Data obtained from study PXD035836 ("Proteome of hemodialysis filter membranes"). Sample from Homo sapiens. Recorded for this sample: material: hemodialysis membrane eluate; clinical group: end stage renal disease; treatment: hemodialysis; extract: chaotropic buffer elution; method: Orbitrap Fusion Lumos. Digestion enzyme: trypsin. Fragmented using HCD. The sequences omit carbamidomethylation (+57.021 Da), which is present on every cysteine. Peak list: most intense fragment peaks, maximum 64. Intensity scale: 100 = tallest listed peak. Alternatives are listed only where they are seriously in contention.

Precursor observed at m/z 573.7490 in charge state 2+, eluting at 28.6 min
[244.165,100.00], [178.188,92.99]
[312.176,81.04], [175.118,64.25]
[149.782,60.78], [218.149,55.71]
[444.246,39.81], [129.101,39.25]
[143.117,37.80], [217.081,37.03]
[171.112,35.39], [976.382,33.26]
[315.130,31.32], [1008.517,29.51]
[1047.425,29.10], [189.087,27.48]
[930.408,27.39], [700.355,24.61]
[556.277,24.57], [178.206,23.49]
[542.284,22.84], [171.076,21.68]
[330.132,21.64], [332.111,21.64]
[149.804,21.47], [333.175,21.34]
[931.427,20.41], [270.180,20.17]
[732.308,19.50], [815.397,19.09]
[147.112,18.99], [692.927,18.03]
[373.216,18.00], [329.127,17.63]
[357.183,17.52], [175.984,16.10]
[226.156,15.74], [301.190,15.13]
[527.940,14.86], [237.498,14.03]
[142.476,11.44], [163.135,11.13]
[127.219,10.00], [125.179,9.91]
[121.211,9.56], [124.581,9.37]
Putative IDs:
1) TDDDGQAPEAK | 0.99
PTMs: none | Formula: C45H71N13O22 | Precursor error: -0.2 ppm | Share of listed intensity explained: 23% | Backbone bonds with an ion: 6 of 10 | Source protein: Adipocyte plasma membrane-associated protein (APMAP, Q9HDC9) | Location: 19-29 | Specificity: one end was not made by the enzyme
Identified fragments: y1-H2O 129.101, y1 147.112, a2 189.087, b2 217.081, y2 218.149, b3 332.111, y4 444.246, y7 700.355, y8 815.397, y9 930.408